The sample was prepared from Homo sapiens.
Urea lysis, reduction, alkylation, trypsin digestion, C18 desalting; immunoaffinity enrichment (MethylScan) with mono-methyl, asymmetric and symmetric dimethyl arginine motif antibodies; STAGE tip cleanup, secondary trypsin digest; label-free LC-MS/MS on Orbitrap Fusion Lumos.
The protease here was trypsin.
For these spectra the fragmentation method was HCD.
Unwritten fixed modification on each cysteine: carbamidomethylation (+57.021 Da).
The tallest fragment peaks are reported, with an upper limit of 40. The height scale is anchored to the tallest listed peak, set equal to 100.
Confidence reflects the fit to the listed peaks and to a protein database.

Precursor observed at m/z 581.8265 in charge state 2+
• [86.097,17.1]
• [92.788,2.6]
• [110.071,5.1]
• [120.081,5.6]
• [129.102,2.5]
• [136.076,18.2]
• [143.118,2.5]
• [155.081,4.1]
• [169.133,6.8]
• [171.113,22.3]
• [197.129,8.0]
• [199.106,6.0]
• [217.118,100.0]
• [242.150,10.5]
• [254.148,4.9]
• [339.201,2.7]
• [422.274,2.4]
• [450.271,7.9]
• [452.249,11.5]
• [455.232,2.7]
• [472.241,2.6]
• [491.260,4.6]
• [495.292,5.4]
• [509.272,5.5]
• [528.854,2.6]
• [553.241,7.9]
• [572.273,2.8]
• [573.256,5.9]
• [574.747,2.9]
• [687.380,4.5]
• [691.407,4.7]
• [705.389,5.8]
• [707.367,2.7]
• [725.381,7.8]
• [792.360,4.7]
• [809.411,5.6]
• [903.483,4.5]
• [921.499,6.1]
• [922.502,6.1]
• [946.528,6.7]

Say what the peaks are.
143.118 (a2), 155.081 (int GP), 169.133 (int PV-CO), 171.113 (b2), 197.129 (int PV), 199.106 (y2-H2O), 217.118 (y2), 242.150 (b3), 254.148 (int PVG), 339.201 (b4), 450.271 (int PVGPV), 452.249 (int PVGPT), 472.241 (y5), 495.292 (b6), 691.407 (b8), 707.367 (y8-H2O), 725.381 (y8), 903.483 (y10-H2O), 921.499 (y10), 922.502 (y10 13C), 946.528 (b11)

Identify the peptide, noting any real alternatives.
  VAAPVGPVGPTPT | 99%

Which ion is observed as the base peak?
Identity of m/z 217.118: y2 - the last 2 residues (PT), charge 1+.

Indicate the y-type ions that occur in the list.
y2, y5, y8 and y10.

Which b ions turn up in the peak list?
b2, b3, b4, b6, b8 and b11.

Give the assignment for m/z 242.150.
Ion b3 is the peak at m/z 242.150: the first 3 residues (VAA), charge 1+.